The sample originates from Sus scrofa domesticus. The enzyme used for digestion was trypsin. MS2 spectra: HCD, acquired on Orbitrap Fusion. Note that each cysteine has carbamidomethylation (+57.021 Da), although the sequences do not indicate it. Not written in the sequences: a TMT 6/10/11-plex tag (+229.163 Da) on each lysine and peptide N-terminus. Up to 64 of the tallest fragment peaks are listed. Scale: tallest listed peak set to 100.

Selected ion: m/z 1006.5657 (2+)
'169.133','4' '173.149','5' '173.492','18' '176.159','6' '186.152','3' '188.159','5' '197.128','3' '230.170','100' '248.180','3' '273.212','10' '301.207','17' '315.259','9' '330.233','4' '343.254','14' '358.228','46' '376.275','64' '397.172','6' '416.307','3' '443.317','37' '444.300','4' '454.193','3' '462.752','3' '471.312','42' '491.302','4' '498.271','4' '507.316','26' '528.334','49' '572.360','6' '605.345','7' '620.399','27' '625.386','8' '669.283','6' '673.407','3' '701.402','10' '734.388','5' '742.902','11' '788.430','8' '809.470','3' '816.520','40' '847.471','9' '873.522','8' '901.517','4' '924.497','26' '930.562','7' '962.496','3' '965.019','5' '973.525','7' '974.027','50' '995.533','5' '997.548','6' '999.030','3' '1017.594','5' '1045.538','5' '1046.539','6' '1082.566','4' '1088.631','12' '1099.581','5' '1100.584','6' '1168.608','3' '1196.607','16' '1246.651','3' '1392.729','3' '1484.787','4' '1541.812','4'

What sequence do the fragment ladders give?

The precursor m/z of 1006.5657 at charge 2+ translates to a neutral mass of 2011.117 Da.

Reading the y ions from the C-terminus, with water plus a proton (19.018) as the start:
y1 376.275: +357.257 = K(+229.16)
y2 507.316: +131.041 = M
y3 620.399: +113.083 = L/I
y5 816.520: +196.121 = maybe P + V; order not shown
y6 930.562: +114.042 = N
y7 1017.594: +87.032 = S
y8 1088.631: +71.037 = A
y? 1484.787: +396.156 = an unread stretch
y? 1541.812: +57.025 = G
Interval from the last y ion to the full peptide (MH+): 470.31 = maybe L/I + Q, after taking off the terminal +229.16; order not shown

Reading the b ions from the N-terminus, with a proton (1.007) as the start:
b1 301.207: +300.200 = A with the terminal +229.16
b2 358.228: +57.021 = G
b3 471.312: +113.084 = L/I
b4 528.334: +57.022 = G
b5 625.386: +97.052 = P
b7 809.470: +184.084 = maybe P + S; order not shown
b8 924.497: +115.027 = D
b9 995.533: +71.036 = A
b10 1082.566: +87.033 = S
b11 1196.607: +114.041 = N
b13 1392.729: +196.122 = maybe P + V; order not shown
Subtracting water and the last b ion from MH+: 601.38 = an unread stretch

Partial sequence: AGLGP{184.084}DASN{196.122}LMK. Each L may be isoleucine.

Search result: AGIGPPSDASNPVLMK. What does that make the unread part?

184.084 Da is PS, whose residues add up to 184.085.
196.122 Da is PV, whose residues add up to 196.121.
The whole peptide comes to 2011.118 Da, against 2011.117 measured.

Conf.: very strong
What each peak is:
| m/z | ion |
|---|---|
| 376.275 | y(1) +K |
| 507.316 | y(2) +M |
| 620.399 | y(3) +L |
| 816.520 | y(5) +PV |
| 930.562 | y(6) +N |
| 1017.594 | y(7) +S |
| 1088.631 | y(8) +A |
| 1484.787 | y(12) |
| 742.902 | y(12)++ |
| 1541.812 | y(13) +G |
| 301.207 | b(1) +A |
| 358.228 | b(2) +G |
| 471.312 | b(3) +I |
| 528.334 | b(4) +G |
| 625.386 | b(5) +P |
| 809.470 | b(7) +PS |
| 924.497 | b(8) +D |
| 995.533 | b(9) +A |
| 1082.566 | b(10) +S |
| 1196.607 | b(11) +N |
| 1392.729 | b(13) +PV |
| 734.388 | y(12)-NH3++ |
| 273.212 | a(1) |
| 330.233 | a(2) |
| 443.317 | a(3) |
| 1168.608 | a(11) |
| 169.133 | int PV-CO |
| 197.128 | int PV |
| 397.172 | int PPSD |
| 230.170 | cleaved tag |